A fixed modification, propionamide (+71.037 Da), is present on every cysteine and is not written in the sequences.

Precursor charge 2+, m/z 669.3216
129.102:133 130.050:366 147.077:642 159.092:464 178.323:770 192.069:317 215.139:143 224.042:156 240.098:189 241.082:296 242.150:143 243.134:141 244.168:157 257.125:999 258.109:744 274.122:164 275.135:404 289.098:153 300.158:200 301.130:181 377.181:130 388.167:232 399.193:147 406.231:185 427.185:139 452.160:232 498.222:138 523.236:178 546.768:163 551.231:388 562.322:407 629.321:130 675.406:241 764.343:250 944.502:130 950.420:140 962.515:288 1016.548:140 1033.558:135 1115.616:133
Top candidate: VCNYVNWIQQ
ID confidence: 99%
Next best: none
Mods: only the fixed ones | Mass error: +3.9 ppm | Matched intensity: 50% | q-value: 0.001 | Specificity: one end was not made by the enzyme
Identified fragments:
ion	m/z
y(1)-NH3	130.05
y(1)	147.08
immonium W	159.09
y(2)-H2O	257.13
y(2)-NH3	258.11
b(2)	274.12
y(2)	275.14
int(NYV)	377.18
b(3)	388.17
int(CNY)	452.16
a(4)	523.24
b(4)	551.23
b(6)	764.34
b(7)	950.42

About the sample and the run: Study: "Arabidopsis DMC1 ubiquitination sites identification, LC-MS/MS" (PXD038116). Sample details: organism: Arabidopsis thaliana; material: recombinant DMC1 protein purified from Escherichia coli; treatment: in vitro ubiquitination assay. Protease used: trypsin. Data were collected on Orbitrap Fusion Lumos.